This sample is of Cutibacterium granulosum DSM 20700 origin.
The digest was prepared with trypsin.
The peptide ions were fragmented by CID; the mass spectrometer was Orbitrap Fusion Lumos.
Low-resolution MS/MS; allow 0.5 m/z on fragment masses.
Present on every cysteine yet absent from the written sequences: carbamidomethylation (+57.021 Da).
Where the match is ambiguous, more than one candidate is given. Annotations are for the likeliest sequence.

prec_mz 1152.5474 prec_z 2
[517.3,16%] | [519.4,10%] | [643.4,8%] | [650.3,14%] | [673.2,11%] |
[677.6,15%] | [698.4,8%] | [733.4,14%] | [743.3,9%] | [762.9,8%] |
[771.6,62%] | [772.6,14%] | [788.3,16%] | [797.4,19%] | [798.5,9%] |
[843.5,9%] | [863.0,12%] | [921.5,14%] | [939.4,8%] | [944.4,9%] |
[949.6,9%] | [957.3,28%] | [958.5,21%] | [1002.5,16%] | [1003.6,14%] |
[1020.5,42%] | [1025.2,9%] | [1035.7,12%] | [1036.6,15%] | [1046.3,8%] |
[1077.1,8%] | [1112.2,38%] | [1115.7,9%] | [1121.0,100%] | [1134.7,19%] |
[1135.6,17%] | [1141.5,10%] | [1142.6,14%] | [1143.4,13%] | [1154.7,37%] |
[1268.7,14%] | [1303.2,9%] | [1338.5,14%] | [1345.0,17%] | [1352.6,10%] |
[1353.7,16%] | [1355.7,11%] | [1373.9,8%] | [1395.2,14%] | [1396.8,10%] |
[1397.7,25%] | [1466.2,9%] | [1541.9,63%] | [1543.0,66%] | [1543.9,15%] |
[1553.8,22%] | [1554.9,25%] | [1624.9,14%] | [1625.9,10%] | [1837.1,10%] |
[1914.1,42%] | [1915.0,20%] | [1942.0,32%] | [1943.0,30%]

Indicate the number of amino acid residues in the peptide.
A total of 20 residues.

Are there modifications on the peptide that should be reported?
Yes. Modification(s): oxidation on M2.

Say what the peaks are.
mz,ion
1154.7,y9+
1942.0,y17+
1943.0,y17+ 13C
1554.9,y13+ 13C
1397.7,y11+
1553.8,y13+
797.4,y6+
517.3,b5+
1036.6,b10+
1624.9,y14+
733.4,b7-H2O+
1268.7,y10+
650.3,y5+
1035.7,y18++
1625.9,y14+ 13C
519.4,y4+
798.5,y6+ 13C
944.4,y7+

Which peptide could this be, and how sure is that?
SM(+15.99)KPGYAGVENPLFFMDQTR [confident]

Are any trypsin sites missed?
Zero missed sites.

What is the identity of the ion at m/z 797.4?
The identity of the m/z 797.4 peak is y6+: the last 6 residues (FMDQTR), charge 1+.